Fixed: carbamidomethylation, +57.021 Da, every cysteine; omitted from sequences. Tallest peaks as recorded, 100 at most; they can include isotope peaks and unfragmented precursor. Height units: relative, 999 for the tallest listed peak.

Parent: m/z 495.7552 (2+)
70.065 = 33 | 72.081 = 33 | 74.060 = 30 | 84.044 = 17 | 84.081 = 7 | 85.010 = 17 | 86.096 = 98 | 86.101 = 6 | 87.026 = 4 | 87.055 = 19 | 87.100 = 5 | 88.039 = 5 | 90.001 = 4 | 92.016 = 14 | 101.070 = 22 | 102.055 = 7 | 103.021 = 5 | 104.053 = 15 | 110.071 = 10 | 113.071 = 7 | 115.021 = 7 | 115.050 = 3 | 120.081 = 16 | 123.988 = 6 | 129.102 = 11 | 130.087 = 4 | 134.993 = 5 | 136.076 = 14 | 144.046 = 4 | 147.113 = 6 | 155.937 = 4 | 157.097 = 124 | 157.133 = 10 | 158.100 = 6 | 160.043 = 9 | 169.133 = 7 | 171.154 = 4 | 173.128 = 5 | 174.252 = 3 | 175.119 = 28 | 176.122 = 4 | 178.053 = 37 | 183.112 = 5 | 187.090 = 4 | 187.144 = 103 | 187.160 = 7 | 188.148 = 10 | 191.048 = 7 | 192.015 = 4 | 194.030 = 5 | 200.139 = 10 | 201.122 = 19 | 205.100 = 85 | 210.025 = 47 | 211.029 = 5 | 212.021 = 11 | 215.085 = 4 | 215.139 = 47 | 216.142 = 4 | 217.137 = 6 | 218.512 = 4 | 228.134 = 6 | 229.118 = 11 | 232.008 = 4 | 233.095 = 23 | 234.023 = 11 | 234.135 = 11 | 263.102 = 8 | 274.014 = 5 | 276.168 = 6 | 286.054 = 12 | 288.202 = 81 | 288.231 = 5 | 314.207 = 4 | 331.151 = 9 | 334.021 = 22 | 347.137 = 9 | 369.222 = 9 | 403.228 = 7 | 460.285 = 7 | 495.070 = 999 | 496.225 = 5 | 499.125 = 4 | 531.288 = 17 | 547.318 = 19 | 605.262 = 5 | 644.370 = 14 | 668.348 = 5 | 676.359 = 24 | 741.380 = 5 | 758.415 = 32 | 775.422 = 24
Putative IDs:
- TMNLQDIR - confident
Mods: none
Bonds covered: 6 of 7
Protein: Inactive serine/threonine-protein kinase TEX14 (Tex14, Q7M6U3)
Species: Mus musculus
Measured neutral mass: 989.496 Da
Order taken from the database: T1-M2
Peaks accounted for:
- y1, 175.119
- y2, 288.202
- y3, 403.228
- y4, 531.288
- y5, 644.370
- y6, 758.415
- b2, 233.095
- b3, 347.137
- y6-NH3, 741.380
- b2-H2O, 215.085
- a1, 74.060
- a2, 205.100
- imm(Q-NH3), 84.044
- imm(L/I), 86.096
- imm(N), 87.055
- imm(D), 88.039
- imm(Q), 101.070
- imm(M), 104.053
- y1 isotope, 176.122

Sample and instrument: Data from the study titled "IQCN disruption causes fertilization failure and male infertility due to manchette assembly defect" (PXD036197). In terms of species, the sample is from Mus musculus. Sample conditions: strain: C57BL/6J; material: testis; time: 8 weeks of age; extract: calmodulin immunoprecipitation eluate. Protease for the digest: trypsin. Instrument of acquisition: Q Exactive HF. Note that fragments of known charge are reported as if singly charged.